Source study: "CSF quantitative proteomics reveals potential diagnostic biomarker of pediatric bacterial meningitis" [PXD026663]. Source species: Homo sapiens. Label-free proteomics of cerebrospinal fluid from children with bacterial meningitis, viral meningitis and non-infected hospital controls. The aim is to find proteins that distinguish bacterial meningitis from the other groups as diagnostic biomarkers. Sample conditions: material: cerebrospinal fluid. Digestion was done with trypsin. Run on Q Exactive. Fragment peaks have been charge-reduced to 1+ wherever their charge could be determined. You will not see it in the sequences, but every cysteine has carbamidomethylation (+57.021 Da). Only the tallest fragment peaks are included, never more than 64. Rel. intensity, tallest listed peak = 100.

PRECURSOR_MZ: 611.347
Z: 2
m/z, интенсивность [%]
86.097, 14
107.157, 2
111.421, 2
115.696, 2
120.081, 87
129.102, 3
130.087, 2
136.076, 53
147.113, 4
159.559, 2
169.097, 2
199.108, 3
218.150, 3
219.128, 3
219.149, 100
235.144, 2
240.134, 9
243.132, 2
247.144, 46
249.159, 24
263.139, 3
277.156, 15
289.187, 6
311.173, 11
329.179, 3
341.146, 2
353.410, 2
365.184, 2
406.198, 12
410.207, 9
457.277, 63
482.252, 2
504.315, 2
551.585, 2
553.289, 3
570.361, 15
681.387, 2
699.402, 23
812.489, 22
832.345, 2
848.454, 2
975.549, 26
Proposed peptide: FVYLELPAAAK, probability 99%
Mods: none; Intensity explained: 94%; Backbone bonds with an ion: 8 of 10; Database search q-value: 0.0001; Source protein: Reelin (RELN, P78509); Location: 1181-1191; Taxon: Homo sapiens; Precursor neutral mass: 1220.679 Da; Order taken from the database: F1-V2, P7-A8
Annotated peaks: 147.113 [y1 +K]; 218.150 [y2 +A]; 289.187 [y3 +A]; 457.277 [y5 +PA]; 570.361 [y6 +L]; 699.402 [y7 +E]; 812.489 [y8 +L]; 975.549 [y9 +Y]; 247.144 [b2 +FV]; 410.207 [b3 +Y]; 129.102 [y1-H2O]; 130.087 [y1-NH3]; 681.387 [y7-H2O]; 219.149 [a2]; 169.097 [int(PA)]; 235.144 [int(VY-CO)]; 240.134 [int(PAA)]; 243.132 [int(LE)]; 249.159 [int(YL-CO)]; 263.139 [int(VY)]; 277.156 [int(YL)]; 311.173 [int(PAAA)]; 406.198 [int(YLE)]; 86.097 [imm(L/I)]; 120.081 [imm(F)]; 136.076 [imm(Y)]